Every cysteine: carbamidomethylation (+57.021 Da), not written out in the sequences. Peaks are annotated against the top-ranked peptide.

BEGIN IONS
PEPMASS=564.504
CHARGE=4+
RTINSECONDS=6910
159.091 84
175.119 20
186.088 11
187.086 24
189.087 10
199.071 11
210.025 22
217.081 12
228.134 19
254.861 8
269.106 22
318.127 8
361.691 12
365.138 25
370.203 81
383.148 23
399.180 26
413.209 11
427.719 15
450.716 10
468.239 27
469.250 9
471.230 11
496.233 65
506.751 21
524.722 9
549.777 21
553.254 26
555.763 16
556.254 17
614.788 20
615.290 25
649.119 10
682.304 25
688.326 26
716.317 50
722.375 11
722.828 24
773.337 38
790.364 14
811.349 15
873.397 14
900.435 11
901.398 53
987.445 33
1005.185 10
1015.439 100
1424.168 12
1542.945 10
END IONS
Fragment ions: 175.119 y1 +R, 469.250 y3 +FF, 370.203 y5^2+ +NR, 427.719 y6^2+ +N(deam), 471.230 y7^2+ +S, 506.751 y8^2+ +A, 614.788 y10^2+ +TD, 722.828 y12^2+ +TD, 269.106 b2 +HM, 383.148 b3 +N, 496.233 b4 +L, 682.304 b5 +W, 811.349 b6 +E, 722.375 y5-NH3, 361.691 y5-NH3^2+, 365.138 b3-H2O, 468.239 a4, 189.087 int(TD-CO), 199.071 int(TD-H2O), 217.081 int(TD), 228.134 int(NL), 318.127 int(TDT), 159.091 W immonium, 615.290 y10^2+ isotope
What it could be:
- HMNLWETDTDASN(deam)NRFFR | confident
Chemical formula: C97H139N29O32S | Theoretical neutral mass: 2253.9862 Da | Share of listed intensity explained: 51% | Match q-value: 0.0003

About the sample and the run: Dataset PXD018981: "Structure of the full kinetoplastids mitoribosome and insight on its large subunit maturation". Species listed for the study: Leishmania tarentolae and Trypanosoma cruzi cruzi. Enzyme: trypsin. Mass spectrometer used: Q Exactive.